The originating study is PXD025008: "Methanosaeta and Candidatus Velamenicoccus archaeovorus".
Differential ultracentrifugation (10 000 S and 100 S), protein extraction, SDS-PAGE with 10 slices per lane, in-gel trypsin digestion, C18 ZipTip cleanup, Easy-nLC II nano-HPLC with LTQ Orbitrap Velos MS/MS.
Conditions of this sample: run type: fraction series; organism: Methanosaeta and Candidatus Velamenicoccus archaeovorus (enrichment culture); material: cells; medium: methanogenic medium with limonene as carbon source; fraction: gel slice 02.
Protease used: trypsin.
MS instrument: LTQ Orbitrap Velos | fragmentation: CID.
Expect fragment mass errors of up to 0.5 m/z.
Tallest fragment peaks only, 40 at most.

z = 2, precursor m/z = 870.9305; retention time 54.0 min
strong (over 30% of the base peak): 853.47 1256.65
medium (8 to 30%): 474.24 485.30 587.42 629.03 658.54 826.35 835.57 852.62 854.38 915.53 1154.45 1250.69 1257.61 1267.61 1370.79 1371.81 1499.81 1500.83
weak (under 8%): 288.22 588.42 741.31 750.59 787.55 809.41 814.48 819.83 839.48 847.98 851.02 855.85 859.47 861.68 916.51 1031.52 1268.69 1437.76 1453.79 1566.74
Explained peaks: 288.22 is y2 +LR, 474.24 is y3 +W, 587.42 is y4 +L, 658.54 is y5 +A, 787.55 is y6 +E, 915.53 is y7 +Q, 1256.65 is y10 +PED, 629.03 is y10^2+, 1370.79 is y11 +N, 1499.81 is y12 +E, 750.59 is y12^2+, 814.48 is y13^2+ +Q, 485.30 is b4, 826.35 is b7 +PED, 1154.45 is b10 +QEA, 1267.61 is b11 +L, 1453.79 is b12 +W, 1566.74 is b13 +L, 741.31 is y12-H2O^2+, 809.41 is b7-NH3, 1250.69 is b11-NH3, 588.42 is y4 isotope, 916.51 is y7 isotope, 1257.61 is y10 isotope, 1268.69 is b11 isotope, 1371.81 is y11 isotope, 1500.83 is y12 isotope
Sequence: LQENPEDQEALWLR
Confidence: confident
Modified residues: none; Calculated monoisotopic mass: 1739.8479 Da; Mass error: -0.8 ppm; Matched intensity: 61%; Bonds covered: 11 of 13; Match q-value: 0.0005; Stretches of unproven order: P5-D7